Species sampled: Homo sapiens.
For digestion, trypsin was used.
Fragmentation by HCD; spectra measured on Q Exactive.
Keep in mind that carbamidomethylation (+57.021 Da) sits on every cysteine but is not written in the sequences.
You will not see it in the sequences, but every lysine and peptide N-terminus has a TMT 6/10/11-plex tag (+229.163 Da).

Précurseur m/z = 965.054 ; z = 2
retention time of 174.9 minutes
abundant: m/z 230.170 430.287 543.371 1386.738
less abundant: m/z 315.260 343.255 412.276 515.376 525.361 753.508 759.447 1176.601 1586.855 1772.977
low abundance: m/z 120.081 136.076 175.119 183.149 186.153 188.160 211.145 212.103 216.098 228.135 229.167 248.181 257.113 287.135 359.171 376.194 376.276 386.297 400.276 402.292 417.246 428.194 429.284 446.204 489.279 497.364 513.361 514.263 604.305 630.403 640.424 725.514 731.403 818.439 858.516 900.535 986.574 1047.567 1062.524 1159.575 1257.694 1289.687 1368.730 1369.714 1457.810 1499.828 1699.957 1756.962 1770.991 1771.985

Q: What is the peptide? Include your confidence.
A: ISLPLPNFSSLNLRE, probability 0.99

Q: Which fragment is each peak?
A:
- 417.25: y3
- 731.40: y6
- 818.44: y7
- 1176.60: y10
- 1289.69: y11
- 1386.74: y12
- 1499.83: y13
- 1586.86: y14
- 343.26: b1
- 430.29: b2
- 543.37: b3
- 640.42: b4
- 753.51: b5
- 287.14: y2-NH3
- 514.26: y4-NH3
- 1062.52: y9-NH3
- 1159.58: y10-NH3
- 1368.73: y12-H2O
- 1369.71: y12-NH3
- 412.28: b2-H2O
- 525.36: b3-H2O
- 315.26: a1
- 402.29: a2
- 515.38: a3
- 725.51: a5
- 183.15: LP-CO internal
- 211.15: LP internal
- 212.10: PN internal
- 228.14: LN internal
- 359.17: PNF internal
- 446.20: PNFS internal
- 120.08: imm F
- 230.17: tag ion

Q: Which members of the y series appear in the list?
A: y3, y6, y7, y10, y11, y12, y13 and y14.

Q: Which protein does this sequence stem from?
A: Vimentin (VIM, P08670), residues 411 to 425.

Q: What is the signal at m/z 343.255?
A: The signal at m/z 343.255 corresponds to b1, namely the first residue (I), charge 1+.

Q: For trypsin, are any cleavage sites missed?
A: The sequence shows 1: after R14.